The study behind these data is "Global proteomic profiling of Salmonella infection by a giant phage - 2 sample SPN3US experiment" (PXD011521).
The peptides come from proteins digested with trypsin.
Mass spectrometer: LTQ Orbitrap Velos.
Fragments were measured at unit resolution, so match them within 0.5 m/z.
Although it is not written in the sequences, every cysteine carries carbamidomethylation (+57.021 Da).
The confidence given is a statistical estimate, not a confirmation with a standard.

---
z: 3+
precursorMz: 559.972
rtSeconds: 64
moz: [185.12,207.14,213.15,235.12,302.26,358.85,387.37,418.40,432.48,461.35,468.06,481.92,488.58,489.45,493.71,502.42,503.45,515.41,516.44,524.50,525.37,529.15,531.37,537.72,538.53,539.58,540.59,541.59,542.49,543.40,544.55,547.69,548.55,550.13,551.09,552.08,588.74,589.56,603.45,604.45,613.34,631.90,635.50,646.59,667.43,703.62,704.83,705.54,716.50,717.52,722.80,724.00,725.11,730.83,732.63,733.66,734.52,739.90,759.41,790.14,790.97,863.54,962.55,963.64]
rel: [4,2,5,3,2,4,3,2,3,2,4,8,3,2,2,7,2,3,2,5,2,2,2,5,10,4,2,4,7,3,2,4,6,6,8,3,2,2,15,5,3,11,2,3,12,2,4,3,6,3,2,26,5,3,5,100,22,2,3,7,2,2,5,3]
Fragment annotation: b2 213.15, y3 387.37, y4 502.42, y4 isotope 503.45, b10(2+) 538.53, y5 603.45, y5 isotope 604.45, y13(2+) 733.66, y14(2+) 790.14, b8 863.54, b9 962.55, b9 isotope 963.64
Peptide matches:
#1 VLGPTHEEVITDLVR (confident)
Mods: none
Calculated monoisotopic mass: 1676.9097 Da
Backbone bonds with an ion: 7 of 14
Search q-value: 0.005
Specificity: one end was not made by the enzyme
Residues the ladder does not order: G3-E8, L13-R15